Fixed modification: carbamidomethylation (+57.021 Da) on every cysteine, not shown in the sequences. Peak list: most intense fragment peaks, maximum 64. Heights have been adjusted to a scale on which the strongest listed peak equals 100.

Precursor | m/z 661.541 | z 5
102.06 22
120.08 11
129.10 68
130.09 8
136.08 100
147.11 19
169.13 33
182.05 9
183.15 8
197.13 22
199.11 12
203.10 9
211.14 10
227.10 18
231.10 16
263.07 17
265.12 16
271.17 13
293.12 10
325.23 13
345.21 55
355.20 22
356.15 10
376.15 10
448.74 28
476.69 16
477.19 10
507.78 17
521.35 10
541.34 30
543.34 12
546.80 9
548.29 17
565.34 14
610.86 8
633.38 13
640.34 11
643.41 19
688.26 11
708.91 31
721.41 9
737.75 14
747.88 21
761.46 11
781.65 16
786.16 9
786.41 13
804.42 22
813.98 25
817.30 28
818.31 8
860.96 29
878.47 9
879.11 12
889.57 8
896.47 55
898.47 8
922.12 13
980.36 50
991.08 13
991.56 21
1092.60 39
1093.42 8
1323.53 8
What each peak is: 147.11 (y1+), 345.21 (y3+), 541.34 (y5+), 271.17 (y5++), 896.47 (y8+), 448.74 (y8++), 1092.60 (y10+), 546.80 (y10++), 610.86 (y11++), 708.91 (y13++), 813.98 (y15++), 991.08 (y18++), 737.75 (y20+++), 293.12 (b2+), 688.26 (b5+), 817.30 (b6+), 980.36 (b7+), 1323.53 (b10+), 129.10 (y1-H2O+), 130.09 (y1-NH3+), 878.47 (y8-H2O+), 265.12 (a2+), 169.13 (PV-CO internal), 183.15 (PI-CO internal), 197.13 (PV internal), 199.11 (PT internal), 203.10 (TE-CO internal), 211.14 (PI internal), 227.10 (EP internal), 231.10 (TE internal), 325.23 (PVK internal), 355.20 (PEK internal), 356.15 (EPE internal), 521.35 (PVKPV internal), 565.34 (PEKPI internal), 102.06 (imm(E)), 136.08 (imm(Y))
Candidate sequences:
  YEEHEEYITEPEKPIPVKPVPEEPVPTK (prob. 0.99)
Elemental formula: C152H231N33O49
Matched intensity: 70%
Cleavages seen: 14 of 27
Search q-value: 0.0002
Organism: Homo sapiens
Observed mass: 3302.669 Da
Order taken from the database: Y1-E2, E3-E5, T9-E10, P11-K13, P14-I15, P16-V17, P19-V20, P21-E23, P24-V25, P26-T27

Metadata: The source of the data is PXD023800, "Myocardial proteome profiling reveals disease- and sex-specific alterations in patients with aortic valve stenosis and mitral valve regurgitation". Organism: Homo sapiens. Conditions of this sample: run type: pooled QC; method: Q Exactive HF-X, label-free data-dependent acquisition, unfractionated. Digestion of the proteins employed trypsin. Peptide fragmentation: HCD.